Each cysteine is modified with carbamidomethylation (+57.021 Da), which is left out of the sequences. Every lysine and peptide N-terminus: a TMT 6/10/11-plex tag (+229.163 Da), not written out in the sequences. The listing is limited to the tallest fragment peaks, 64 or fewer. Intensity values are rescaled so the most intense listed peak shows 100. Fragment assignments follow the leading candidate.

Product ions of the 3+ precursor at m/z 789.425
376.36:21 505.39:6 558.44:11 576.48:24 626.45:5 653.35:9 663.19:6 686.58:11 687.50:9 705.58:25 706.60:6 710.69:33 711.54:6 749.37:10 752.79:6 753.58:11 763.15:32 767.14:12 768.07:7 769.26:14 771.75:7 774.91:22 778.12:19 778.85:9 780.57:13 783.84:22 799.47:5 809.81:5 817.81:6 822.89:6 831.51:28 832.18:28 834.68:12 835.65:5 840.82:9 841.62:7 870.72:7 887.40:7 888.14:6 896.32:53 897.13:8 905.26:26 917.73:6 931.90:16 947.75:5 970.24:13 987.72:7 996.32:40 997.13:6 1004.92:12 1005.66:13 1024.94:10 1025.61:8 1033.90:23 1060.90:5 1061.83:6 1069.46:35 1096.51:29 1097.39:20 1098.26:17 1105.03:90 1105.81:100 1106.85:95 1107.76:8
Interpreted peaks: nothing assigned
Putative peptide: unidentified
Measured neutral mass: 2365.253 Da

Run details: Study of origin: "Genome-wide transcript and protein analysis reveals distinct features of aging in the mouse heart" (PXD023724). Sampled organism(s): Mus musculus. Experimental condition: strain: Diversity Outbred; material: heart; mixed in run: 10 mice of ages 6, 12 and 18 months, both sexes. Digestion was done with trypsin. Note that the data were acquired on Orbitrap Fusion with CID fragmentation. Fragments were measured at unit resolution, so match them within 0.5 m/z.